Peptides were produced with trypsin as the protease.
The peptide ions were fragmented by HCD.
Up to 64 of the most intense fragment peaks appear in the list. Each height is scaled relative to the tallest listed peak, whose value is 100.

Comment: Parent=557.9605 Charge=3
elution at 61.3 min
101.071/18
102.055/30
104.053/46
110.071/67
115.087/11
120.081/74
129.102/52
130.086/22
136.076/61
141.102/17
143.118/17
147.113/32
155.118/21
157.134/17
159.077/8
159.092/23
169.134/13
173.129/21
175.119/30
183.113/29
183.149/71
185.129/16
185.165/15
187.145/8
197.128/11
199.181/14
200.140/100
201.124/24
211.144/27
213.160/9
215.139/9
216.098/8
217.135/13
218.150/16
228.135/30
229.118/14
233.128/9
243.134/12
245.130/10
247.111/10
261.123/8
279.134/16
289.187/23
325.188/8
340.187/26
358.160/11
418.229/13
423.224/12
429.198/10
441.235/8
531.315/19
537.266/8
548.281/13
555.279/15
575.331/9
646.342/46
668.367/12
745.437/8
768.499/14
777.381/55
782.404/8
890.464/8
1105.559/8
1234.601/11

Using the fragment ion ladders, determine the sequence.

The precursor ion at m/z 557.9605 carries charge 3+, so its neutral mass is 1670.860 Da.

The y-ion series, read from the C-terminus, with a start of 19.018 (water plus a proton):
y1 147.113: +128.095 = K
y2 218.150: +71.037 = A
y3 289.187: +71.037 = A
y4 418.229: +129.042 = E
y5 531.315: +113.086 = L/I
y6 646.342: +115.027 = D
y7 777.381: +131.039 = M
y8 890.464: +113.083 = L/I
y10 1105.559: +215.095 = a gap consistent with N + T, or Q + S
y11 1234.601: +129.042 = E
Intact peptide (MH+) less the final y ion: 437.27 = a stretch that the mass alone does not identify

b ladder from the N-terminus, baseline proton = 1.007:
b2 228.135: +227.128 = a gap consistent with A + R, or L/I + N, or Q + V
b3 325.188: +97.053 = P
b 668.367: +343.179 = a stretch that the mass alone does not identify
b 782.404: +114.037 = N

Between the cleavages of b 325.188 and y 1234.601, by the precursor mass: 113.09 = L/I
Between the cleavages of b 668.367 and y 1105.559, by the precursor mass: 101.05 = T

Sequence with mass gaps: <227.128>PLETNLMDLEAAK. L stands for leucine or isoleucine, which have the same mass.

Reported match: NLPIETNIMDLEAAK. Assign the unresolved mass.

227.128 Da is NL, whose residues add up to 227.127.
The whole peptide comes to 1670.855 Da, against 1670.860 measured.

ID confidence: very high
Ions assigned: imm(E) = 102.055 | imm(M) = 104.053 | y1-H2O = 129.102 | y1-NH3 = 130.086 | y1 = 147.113 | a2 = 200.140 | y2-NH3 = 201.124 | y2 = 218.150 | b2 = 228.135 | y3 = 289.187 | b3 = 325.188 | int(PIE) = 340.187 | int(DLE) = 358.160 | y4 = 418.229 | int(DLEA) = 429.198 | int(PIET) = 441.235 | y5 = 531.315 | int(PIETN) = 555.279 | y6 = 646.342 | b6 = 668.367 | y7 = 777.381 | b7 = 782.404 | y8 = 890.464 | y10 = 1105.559 | y11 = 1234.601